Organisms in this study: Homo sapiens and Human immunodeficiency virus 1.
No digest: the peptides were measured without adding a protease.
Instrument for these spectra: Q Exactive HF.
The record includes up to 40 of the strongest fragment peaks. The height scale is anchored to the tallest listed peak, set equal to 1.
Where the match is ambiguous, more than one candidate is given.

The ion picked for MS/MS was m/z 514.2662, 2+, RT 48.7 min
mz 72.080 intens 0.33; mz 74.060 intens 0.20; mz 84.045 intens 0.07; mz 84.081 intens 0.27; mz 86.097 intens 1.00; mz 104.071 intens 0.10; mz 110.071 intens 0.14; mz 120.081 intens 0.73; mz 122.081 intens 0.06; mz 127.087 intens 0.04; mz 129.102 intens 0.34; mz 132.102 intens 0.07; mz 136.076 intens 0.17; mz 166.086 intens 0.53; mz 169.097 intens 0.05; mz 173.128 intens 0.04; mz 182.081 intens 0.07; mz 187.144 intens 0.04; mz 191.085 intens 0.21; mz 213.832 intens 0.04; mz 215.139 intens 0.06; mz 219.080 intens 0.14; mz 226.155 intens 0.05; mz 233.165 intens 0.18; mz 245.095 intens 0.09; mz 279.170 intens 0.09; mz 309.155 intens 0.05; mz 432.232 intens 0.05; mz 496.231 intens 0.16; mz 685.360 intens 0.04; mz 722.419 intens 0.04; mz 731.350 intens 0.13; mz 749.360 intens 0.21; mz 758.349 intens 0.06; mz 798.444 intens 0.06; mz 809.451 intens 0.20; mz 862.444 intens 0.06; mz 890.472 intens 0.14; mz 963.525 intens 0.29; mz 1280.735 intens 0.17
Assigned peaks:
y1+: 166.086
y2+: 279.170
y6+: 722.419
y7+: 809.451
b2+: 219.080
b7+: 749.360
b8+: 862.444
y8-NH3++: 432.232
b7-CH4SO+: 685.360
b7-H2O+: 731.350
b8-CH4SO+: 798.444
a2+: 191.085
internal TL-CO: 187.144
internal TL: 215.139
immonium V: 72.080
immonium T: 74.060
immonium L/I: 86.097
immonium F: 120.081
Candidates:
#1 M(ox)ASSRVTLF	0.99
Modified residues: oxidation on M1
Elemental formula: C44H74N12O14S
Calculated monoisotopic mass: 1026.5168 Da
Precursor mass error: +1.0 ppm
Share of listed intensity explained: 61%
Backbone bonds with an ion: 4 of 8
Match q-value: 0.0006
Protein's organism: Homo sapiens
Precursor neutral mass: 1026.518 Da
Order taken from the database: M1-A2, S4-T7